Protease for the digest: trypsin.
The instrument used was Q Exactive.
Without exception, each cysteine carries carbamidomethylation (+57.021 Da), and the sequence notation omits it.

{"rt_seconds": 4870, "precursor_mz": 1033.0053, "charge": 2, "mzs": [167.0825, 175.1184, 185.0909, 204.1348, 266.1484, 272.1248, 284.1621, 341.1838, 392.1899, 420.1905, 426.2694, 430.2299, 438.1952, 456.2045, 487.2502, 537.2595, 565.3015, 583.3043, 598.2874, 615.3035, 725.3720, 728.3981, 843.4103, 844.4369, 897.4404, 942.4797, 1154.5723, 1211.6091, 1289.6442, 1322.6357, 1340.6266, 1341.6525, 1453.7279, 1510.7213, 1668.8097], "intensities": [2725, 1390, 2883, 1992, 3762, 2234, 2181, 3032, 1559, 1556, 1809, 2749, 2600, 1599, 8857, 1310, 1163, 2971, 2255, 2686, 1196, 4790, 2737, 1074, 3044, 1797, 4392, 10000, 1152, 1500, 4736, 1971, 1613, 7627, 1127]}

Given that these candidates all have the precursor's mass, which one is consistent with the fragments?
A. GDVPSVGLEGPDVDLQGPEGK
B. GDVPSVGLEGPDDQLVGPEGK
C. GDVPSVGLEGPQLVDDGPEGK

Final answer: A, GDVPSVGLEGPDVDLQGPEGK. Series b and y, matched ions: 16 for A, 13 for B and 12 for C.

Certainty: 99%
Fragment ions:
| m/z | ion |
|---|---|
| 167.0825 | PS-H2O internal |
| 185.0909 | PS internal |
| 204.1348 | y2 |
| 266.1484 | VPS-H2O internal |
| 272.1248 | b3 |
| 284.1621 | VPS internal |
| 341.1838 | PSVG internal |
| 430.2299 | y4 |
| 438.1952 | b5-H2O |
| 456.2045 | b5 |
| 487.2502 | y5 |
| 537.2595 | b6-H2O |
| 583.3043 | PSVGLE internal |
| 598.2874 | y6-NH3 |
| 615.3035 | y6 |
| 725.3720 | b8 |
| 728.3981 | y7 |
| 843.4103 | y8 |
| 897.4404 | y18^2 |
| 942.4797 | y9 |
| 1154.5723 | y11 |
| 1211.6091 | y12 |
| 1322.6357 | y13-H2O |
| 1340.6266 | y13 |
| 1453.7279 | y14 |
| 1510.7213 | y15 |